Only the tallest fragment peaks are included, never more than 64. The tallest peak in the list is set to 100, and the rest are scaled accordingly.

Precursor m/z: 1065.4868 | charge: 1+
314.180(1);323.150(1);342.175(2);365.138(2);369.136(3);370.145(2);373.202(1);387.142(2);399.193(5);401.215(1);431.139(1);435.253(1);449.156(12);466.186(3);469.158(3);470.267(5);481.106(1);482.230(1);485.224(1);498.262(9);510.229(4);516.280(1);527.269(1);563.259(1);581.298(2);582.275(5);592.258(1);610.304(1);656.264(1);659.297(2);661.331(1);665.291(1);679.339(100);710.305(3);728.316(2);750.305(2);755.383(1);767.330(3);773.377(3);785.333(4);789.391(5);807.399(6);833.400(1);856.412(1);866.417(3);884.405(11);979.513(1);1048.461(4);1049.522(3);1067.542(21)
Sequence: EEQPPFGVY, probability 0.99
Chemical formula: C50H68N10O16
Calculated monoisotopic mass: 1064.4815 Da
Precursor error: -1.8 ppm
Cleavages seen: 7 of 8
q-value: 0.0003
From protein: Anaphase-promoting complex subunit 2 (ANAPC2, Q9UJX6)
Location: 584-592
Residues whose order the peaks leave open: none
Fragment ions: 342.175: internal PPF; 387.142: b3; 399.193: internal PPFG; 401.215: internal PFGV; 466.186: b4-H2O; 485.224: y4; 498.262: internal PPFGV; 563.259: b5-H2O; 582.275: y5; 679.339: y6; 710.305: b6-H2O; 728.316: b6; 767.330: b7-H2O; 785.333: b7; 807.399: y7; 856.412: a8; 866.417: b8-H2O; 884.405: b8; 1048.461: p-NH3

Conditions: This one is from Homo sapiens. Conditions of this sample: material: pleural effusion cells; clinical group: epithelioid malignant pleural mesothelioma; extract: HLA class I peptides (W6/32 immunoprecipitation). Digestion: none; peptides measured without protease treatment. The data come from Bruker Daltonics timsTOF series.